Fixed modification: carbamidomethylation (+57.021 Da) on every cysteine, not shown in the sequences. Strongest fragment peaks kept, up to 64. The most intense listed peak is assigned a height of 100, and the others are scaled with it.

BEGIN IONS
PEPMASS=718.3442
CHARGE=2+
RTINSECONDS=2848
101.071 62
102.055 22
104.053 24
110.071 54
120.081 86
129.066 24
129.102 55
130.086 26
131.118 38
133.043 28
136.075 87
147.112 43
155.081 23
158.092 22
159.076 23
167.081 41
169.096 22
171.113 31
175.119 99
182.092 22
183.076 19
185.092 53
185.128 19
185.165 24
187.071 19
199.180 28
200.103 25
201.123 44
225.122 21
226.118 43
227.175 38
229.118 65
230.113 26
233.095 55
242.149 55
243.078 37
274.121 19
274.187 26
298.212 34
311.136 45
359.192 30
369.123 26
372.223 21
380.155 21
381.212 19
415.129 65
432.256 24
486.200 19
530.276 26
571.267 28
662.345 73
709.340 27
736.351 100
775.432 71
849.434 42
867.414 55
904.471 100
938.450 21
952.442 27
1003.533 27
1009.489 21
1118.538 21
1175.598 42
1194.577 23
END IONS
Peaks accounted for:
- y1, 175.119
- y2, 274.187
- y4, 432.256
- y6, 662.345
- y7, 775.432
- y8, 904.471
- y9, 1003.533
- y11, 1175.598
- y1-17, 158.092
- b2-18, 243.078
- b4-18, 415.129
- a1, 102.055
- a2, 233.095
- precursor-18^2+, 709.340
- imm(M), 104.053
Peptide: EMGDVEITEASVR - 99%
Modifications: none
Elemental formula: C58H98N16O24S
Precursor mass error: +5.4 ppm
Matched intensity: 29%
Source protein: SEC63 domain-containing protein (PANT1444_LOCUS11892, A0A7S0ES92)
Measured neutral mass: 1434.674 Da
Order not fixed by the main ion series: E1-M2, G3-D4, T8-E9, A10-S11

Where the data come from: Taxonomy: Phaeocystis antarctica. Cleavage enzyme: trypsin. These spectra were measured on Q Exactive.